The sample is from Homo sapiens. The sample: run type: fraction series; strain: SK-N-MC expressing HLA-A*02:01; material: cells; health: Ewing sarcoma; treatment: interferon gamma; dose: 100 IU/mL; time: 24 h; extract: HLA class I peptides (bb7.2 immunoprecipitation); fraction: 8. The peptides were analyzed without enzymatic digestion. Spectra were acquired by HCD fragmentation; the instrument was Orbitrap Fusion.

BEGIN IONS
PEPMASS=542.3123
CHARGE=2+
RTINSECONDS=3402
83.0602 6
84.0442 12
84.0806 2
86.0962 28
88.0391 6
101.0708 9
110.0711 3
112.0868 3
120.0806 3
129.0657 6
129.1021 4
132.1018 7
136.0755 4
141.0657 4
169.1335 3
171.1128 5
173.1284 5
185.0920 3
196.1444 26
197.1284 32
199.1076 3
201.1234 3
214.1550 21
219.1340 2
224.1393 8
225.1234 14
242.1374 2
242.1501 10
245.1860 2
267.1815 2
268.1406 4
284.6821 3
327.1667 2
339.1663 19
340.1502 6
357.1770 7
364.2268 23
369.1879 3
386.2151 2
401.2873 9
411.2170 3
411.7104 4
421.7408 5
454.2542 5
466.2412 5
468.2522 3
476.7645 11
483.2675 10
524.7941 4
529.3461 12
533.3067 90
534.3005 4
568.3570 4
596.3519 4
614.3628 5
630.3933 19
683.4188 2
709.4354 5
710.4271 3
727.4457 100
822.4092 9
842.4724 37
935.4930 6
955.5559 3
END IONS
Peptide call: QLDPTQRIL (99%)
Modified residues: none; Calculated mass: 1082.6084 Da; Mass error: +1.5 ppm; Explained intensity: 77%; Bonds covered: 8 of 8; Source protein: Zinc finger protein 8 (ZNF8, P17098); Residues: 41-49; Protein's organism: Homo sapiens; Residues the ladder does not order: none
Assigned peaks: y1 = 132.1018, y2 = 245.1860, y3 = 401.2873, y4 = 529.3461, y5 = 630.3933, y6 = 727.4457, y6(2+) = 364.2268, y7 = 842.4724, y7(2+) = 421.7408, y8 = 955.5559, b2 = 242.1501, b3 = 357.1770, b8(2+) = 476.7645, y6-H2O = 709.4354, b2-H2O = 224.1393, b2-NH3 = 225.1234, b3-H2O = 339.1663, b3-NH3 = 340.1502, b7-NH3 = 822.4092, b7-H2O(2+) = 411.2170, b7-NH3(2+) = 411.7104, b8-NH3 = 935.4930, b8-NH3(2+) = 468.2522, a1 = 101.0708, a2 = 214.1550, p-H2O(2+) = 533.3067, internal PT-CO = 171.1128, internal PT = 199.1076, internal PTQ = 327.1667, internal TQR = 386.2151, internal PTQR = 483.2675, internal PTQRI = 596.3519, Imm-Q-NH3 = 84.0442, Imm-L/I = 86.0962, Imm-D = 88.0391, Imm-R-NH3 = 112.0868